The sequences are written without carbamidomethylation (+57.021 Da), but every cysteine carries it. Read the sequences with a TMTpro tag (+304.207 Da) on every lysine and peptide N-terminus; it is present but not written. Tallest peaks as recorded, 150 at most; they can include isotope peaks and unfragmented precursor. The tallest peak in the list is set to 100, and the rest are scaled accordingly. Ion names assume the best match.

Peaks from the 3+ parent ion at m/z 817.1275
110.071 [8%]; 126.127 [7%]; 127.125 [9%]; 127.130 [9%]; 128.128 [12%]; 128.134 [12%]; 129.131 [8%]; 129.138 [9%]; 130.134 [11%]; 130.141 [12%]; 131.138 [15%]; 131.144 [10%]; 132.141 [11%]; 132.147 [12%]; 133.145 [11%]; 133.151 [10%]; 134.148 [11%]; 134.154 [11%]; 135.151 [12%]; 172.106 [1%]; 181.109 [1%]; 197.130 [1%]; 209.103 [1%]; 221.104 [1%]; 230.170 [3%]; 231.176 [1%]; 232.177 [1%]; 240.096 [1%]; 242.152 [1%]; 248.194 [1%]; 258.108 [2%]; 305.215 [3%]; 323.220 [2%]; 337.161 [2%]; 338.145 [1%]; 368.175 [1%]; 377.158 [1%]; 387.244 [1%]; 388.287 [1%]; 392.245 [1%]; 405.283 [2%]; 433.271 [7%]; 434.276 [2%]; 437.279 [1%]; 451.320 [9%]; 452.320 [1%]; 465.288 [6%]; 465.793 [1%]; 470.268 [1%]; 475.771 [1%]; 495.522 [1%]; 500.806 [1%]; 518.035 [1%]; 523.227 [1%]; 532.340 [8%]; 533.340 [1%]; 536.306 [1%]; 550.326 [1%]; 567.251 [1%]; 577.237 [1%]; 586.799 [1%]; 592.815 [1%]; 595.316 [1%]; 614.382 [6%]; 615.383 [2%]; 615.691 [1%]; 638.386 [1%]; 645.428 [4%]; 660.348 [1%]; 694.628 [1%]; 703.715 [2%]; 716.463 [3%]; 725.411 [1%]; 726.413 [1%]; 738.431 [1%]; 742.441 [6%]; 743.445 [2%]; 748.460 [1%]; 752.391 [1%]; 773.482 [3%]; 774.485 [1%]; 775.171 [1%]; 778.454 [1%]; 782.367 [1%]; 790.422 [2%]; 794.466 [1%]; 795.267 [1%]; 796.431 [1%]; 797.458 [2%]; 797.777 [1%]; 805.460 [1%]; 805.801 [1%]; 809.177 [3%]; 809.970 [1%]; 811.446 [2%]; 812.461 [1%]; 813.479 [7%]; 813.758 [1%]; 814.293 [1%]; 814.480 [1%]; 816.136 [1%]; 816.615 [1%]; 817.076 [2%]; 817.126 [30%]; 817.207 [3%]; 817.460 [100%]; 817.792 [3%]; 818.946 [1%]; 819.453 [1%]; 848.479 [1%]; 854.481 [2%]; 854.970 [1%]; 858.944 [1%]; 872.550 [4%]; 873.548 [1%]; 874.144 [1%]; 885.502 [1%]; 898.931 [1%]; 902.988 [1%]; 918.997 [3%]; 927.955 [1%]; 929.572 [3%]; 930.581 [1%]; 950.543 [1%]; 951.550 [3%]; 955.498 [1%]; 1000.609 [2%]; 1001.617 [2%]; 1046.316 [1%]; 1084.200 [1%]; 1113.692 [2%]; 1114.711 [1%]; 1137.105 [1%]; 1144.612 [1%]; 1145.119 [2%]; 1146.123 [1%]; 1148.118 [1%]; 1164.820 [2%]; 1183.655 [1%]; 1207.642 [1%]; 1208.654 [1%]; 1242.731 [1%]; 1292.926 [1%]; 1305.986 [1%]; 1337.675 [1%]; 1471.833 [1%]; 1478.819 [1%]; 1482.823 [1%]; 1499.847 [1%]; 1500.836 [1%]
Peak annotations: imm H 110.071, reporter 126.127, reporter 127.125, reporter 127.130, reporter 128.128, reporter 128.134, reporter 129.131, reporter 129.138, reporter 130.134, reporter 130.141, reporter 131.138, reporter 131.144, reporter 132.141, reporter 132.147, reporter 133.145, reporter 133.151, reporter 134.148, reporter 134.154, reporter 135.151, HA-CO internal 181.109, HA internal 209.103, EQ-H2O internal 240.096, IAG internal 242.152, EQ internal 258.108, whole tag 305.215, HAQ internal 337.161, EHA internal 338.145, a1 405.283, b1 433.271, b1 isotope 434.276, y1 451.320, y1 isotope 452.320, y5++ 475.771, b2 532.340, b2 isotope 533.340, y7-H2O++ 595.316, y2 614.382, y2 isotope 615.383, b3 645.428, b4 716.463, y3-NH3 725.411, y3-NH3 isotope 726.413, y3 742.441, y3 isotope 743.445, y10-NH3++ 752.391, b5 773.482, b5 isotope 774.485, precursor-NH3+++ 811.446, y4 813.479, y4 isotope 814.480, precursor+++ 817.126, b13++ 818.946, b13++ isotope 819.453, b14++ 854.481, y13-NH3++ 858.944, b6 872.550, b6 isotope 873.548, y14++ 902.988, b7 929.572, b7 isotope 930.581, y5 950.543, b8 1000.609, b8 isotope 1001.617, b9 1113.692, y7 1207.642, y7 isotope 1208.654, b10 1242.731, a12 1471.833, b12-NH3 1482.823, b12 1499.847
Ranked matches: {"QVIAGVGALEQEHAQYK": "99%"}
Elemental formula: C97[13C]14H179N25[15N]4O32
Monoisotopic mass: 2448.3622 Da
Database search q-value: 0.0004
From protein: Ras GTPase-activating protein 3 (RASA3, Q14644)
Protein positions: 782-798
Taxon: Homo sapiens
Precursor neutral mass: 2448.361 Da
Residues the ladder does not order: Q11-E12

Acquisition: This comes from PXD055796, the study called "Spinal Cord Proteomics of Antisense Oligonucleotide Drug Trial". organism=Homo sapiens. Sample details: run type: fraction series; material: spinal cord tissue; extract: high-pH reversed-phase peptide fraction; fraction: 86. Digestion: trypsin. Fragment spectra were generated by HCD and measured on Orbitrap Astral.